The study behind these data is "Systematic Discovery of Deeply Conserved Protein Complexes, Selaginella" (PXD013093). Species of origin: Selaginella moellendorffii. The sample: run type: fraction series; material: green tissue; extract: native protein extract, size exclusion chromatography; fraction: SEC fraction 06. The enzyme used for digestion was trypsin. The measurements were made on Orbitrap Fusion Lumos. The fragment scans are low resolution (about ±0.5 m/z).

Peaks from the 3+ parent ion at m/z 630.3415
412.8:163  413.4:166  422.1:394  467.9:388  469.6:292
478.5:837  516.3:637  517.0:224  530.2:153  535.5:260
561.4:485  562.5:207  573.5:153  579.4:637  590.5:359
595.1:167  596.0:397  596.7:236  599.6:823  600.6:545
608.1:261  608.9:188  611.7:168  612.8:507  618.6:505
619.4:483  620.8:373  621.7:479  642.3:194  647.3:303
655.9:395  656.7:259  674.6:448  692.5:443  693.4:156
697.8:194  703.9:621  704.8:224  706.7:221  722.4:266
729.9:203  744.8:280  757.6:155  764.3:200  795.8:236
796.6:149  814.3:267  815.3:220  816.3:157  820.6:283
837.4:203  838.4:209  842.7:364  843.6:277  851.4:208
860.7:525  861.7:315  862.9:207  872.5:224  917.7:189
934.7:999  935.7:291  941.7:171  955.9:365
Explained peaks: y8 at 934.7, b8++ or y4 at 478.5, b10++ at 599.6, y5 at 579.4, y6 at 692.5, b7++ at 422.1, y8++ at 467.9, b7 at 842.7, b8-H2O++ at 469.6, y8 isotope at 935.7, y7 at 820.6, b9++ at 535.5, b12++ at 706.7, b13++ at 764.3, b12-H2O++ at 697.8, y6 isotope at 693.4
Best hit: LRNPFTLINQLTDTDK - 0.99
Molecular formula: C83H137N23O27 | Observed mass: 1888.003 Da